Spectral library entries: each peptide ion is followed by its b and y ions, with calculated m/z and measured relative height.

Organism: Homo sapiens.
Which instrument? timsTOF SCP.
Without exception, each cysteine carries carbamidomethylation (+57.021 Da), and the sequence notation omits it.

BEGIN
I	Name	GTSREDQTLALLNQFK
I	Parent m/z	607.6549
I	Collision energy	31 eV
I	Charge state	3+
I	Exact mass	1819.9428
add_peak(294.181, 73) [y2+]
add_peak(381.729, 56) [y6++]
add_peak(387.672, 100) [b7++]
add_peak(402.210, 43) [b4+]
add_peak(438.196, 65) [b8++]
add_peak(536.283, 75) [y4+]
add_peak(646.279, 40) [b6+]
add_peak(649.367, 31) [y5+]
add_peak(762.451, 85) [y6+]
add_peak(774.338, 45) [b7+]
add_peak(833.488, 23) [y7+]
add_peak(875.385, 22) [b8+]
END

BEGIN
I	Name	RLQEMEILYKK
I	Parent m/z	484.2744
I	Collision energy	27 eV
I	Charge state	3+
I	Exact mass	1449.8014
add_peak(275.208, 42) [y2+]
add_peak(276.181, 38) [y4++]
add_peak(332.723, 50) [y5++]
add_peak(397.245, 57) [y6++]
add_peak(398.251, 56) [b3+]
add_peak(438.271, 47) [y3+]
add_peak(462.765, 60) [y7++]
add_peak(527.286, 75) [y8++]
add_peak(527.294, 100) [b4+]
add_peak(551.355, 39) [y4+]
add_peak(658.334, 73) [b5+]
add_peak(664.439, 37) [y5+]
add_peak(787.377, 29) [b6+]
add_peak(793.482, 18) [y6+]
END

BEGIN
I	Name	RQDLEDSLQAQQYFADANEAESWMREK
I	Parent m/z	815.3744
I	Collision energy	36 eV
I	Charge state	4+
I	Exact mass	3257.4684
add_peak(276.155, 31) [y2+]
add_peak(400.194, 26) [b3+]
add_peak(513.278, 33) [b4+]
add_peak(518.748, 54) [y8++]
add_peak(543.265, 100) [b9++]
add_peak(563.297, 38) [y4+]
add_peak(578.783, 55) [b10++]
add_peak(642.321, 46) [b5+]
add_peak(642.813, 61) [b11++]
add_peak(675.809, 67) [y11++]
add_peak(706.842, 57) [b12++]
add_peak(733.322, 59) [y12++]
add_peak(749.376, 32) [y5+]
add_peak(757.348, 39) [b6+]
add_peak(836.408, 31) [y6+]
add_peak(842.375, 57) [y14++]
add_peak(844.380, 54) [b7+]
add_peak(923.907, 51) [y15++]
add_peak(957.464, 45) [b8+]
add_peak(987.936, 22) [y16++]
add_peak(1051.965, 54) [y17++]
add_peak(1085.522, 20) [b9+]
add_peak(1087.484, 51) [y18++]
add_peak(1156.559, 11) [b10+]
END

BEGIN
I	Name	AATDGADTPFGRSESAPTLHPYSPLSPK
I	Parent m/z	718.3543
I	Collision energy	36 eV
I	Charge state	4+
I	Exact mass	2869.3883
add_peak(331.198, 78) [y3+]
add_peak(416.178, 65) [b5+]
add_peak(444.745, 90) [y8++]
add_peak(513.274, 74) [y9++]
add_peak(541.334, 69) [y5+]
add_peak(569.816, 85) [y10++]
add_peak(703.289, 55) [b8+]
add_peak(888.483, 100) [y8+]
add_peak(923.434, 42) [b19++]
add_peak(1025.542, 47) [y9+]
add_peak(1228.116, 84) [y23++]
END

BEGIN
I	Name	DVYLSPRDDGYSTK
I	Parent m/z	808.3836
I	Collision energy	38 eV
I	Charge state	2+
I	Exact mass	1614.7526
add_peak(248.160, 76) [y2+]
add_peak(335.193, 69) [y3+]
add_peak(378.166, 62) [b3+]
add_peak(491.250, 61) [b4+]
add_peak(555.277, 40) [y5+]
add_peak(578.282, 88) [b5+]
add_peak(670.304, 94) [y6+]
add_peak(785.331, 81) [y7+]
add_peak(946.463, 100) [b8+]
add_peak(1038.485, 40) [y9+]
add_peak(1061.490, 81) [b9+]
add_peak(1125.517, 43) [y10+]
add_peak(1238.601, 65) [y11+]
END

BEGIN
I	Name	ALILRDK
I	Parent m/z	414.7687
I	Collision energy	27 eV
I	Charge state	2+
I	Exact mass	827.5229
add_peak(262.140, 16) [y2+]
add_peak(298.213, 20) [b3+]
add_peak(418.241, 21) [y3+]
add_peak(531.325, 100) [y4+]
add_peak(644.409, 83) [y5+]
add_peak(682.425, 18) [b6+]
add_peak(757.493, 17) [y6+]
END

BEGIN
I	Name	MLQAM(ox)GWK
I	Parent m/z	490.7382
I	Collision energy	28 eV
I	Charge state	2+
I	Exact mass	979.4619
add_peak(333.192, 71) [y2+]
add_peak(444.228, 57) [b4+]
add_peak(537.249, 34) [y4+]
add_peak(608.286, 100) [y5+]
add_peak(736.345, 100) [y6+]
add_peak(849.429, 70) [y7+]
END

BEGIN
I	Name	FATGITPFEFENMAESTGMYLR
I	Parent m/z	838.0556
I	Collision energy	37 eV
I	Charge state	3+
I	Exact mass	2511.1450
add_peak(219.113, 70) [b2+]
add_peak(377.182, 89) [b4+]
add_peak(414.208, 45) [y7++]
add_peak(451.266, 35) [y3+]
add_peak(490.266, 76) [b5+]
add_peak(582.307, 37) [y4+]
add_peak(591.314, 78) [b6+]
add_peak(639.328, 47) [y5+]
add_peak(740.376, 57) [y6+]
add_peak(827.408, 100) [y7+]
add_peak(956.451, 86) [y8+]
add_peak(964.477, 58) [b9+]
add_peak(1027.488, 48) [y9+]
END

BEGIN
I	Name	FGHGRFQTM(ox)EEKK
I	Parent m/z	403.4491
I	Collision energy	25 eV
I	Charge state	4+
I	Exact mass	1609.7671
add_peak(275.208, 65) [y2+]
add_peak(340.668, 89) [y5++]
add_peak(342.156, 84) [b3+]
add_peak(351.677, 80) [b6++]
add_peak(399.178, 84) [b4+]
add_peak(404.250, 77) [y3+]
add_peak(415.706, 88) [b7++]
add_peak(533.293, 70) [y4+]
add_peak(555.279, 38) [b5+]
add_peak(635.316, 100) [y10++]
add_peak(702.347, 47) [b6+]
add_peak(781.376, 35) [y6+]
END